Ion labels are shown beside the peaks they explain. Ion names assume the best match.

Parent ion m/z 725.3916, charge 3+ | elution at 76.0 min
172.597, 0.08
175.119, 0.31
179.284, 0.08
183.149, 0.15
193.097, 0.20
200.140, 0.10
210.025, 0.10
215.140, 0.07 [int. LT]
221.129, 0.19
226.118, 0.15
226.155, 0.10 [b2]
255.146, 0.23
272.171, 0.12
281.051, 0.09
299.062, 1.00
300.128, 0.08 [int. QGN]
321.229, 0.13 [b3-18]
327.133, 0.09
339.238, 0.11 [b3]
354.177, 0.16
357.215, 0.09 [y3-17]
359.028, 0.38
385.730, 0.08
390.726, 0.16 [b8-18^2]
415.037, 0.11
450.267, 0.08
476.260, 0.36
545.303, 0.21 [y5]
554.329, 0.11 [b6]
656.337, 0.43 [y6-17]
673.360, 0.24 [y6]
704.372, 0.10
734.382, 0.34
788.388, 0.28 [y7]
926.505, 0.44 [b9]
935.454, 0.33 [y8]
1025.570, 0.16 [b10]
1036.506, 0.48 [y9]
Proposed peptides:
1. KPIGTGPFQVLTFDQGNQVK - 99%
PTMs: none
Calculated monoisotopic mass: 2173.1532 Da
Precursor error: -0.1 ppm
Explained intensity: 43%
Bond coverage: 10 of 19
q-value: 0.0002
Protein match: Bacterial extracellular solute-binding s, 5 Middle family protein (BG04_2802, A0A0B6ACQ6)
Neutral mass: 2173.153 Da

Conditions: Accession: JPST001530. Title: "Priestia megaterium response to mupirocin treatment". Sample source (organism): Priestia megaterium NBRC 15308 = ATCC 14581. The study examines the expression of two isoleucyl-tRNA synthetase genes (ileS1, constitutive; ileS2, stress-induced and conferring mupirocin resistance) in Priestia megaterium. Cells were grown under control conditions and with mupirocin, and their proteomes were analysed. Experimental condition: strain: NBRC 15308 (ATCC 14581). enzyme=trypsin. Instrument for these spectra: Q Exactive.